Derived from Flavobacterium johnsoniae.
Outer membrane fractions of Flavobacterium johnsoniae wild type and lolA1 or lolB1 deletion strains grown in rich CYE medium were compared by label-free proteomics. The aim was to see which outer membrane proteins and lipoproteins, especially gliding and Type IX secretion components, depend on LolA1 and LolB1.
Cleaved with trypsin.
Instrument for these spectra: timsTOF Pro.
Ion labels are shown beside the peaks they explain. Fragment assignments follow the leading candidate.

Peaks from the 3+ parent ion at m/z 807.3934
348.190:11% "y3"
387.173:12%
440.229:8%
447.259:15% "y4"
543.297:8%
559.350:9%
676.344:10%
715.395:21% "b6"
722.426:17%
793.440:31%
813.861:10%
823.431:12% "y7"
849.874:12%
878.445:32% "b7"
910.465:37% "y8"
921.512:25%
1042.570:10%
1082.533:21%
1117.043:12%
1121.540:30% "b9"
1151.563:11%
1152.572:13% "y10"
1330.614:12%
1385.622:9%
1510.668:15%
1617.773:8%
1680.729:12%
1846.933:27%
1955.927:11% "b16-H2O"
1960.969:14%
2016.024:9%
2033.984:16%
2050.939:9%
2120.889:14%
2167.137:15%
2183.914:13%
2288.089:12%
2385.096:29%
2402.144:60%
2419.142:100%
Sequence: RGWLTTYQDFNQSFTQVSNK
Estimated probability: 0.90
Other contenders: n/a
Modifications: none; Precursor error: +1.1 ppm; Intensity explained: 24%; Backbone bonds with an ion: 8 of 19; Measured neutral mass: 2419.158 Da; Order not fixed by the main ion series: R1-T6, Q8-D9, N11-Q12, F14-Q16, S18-K20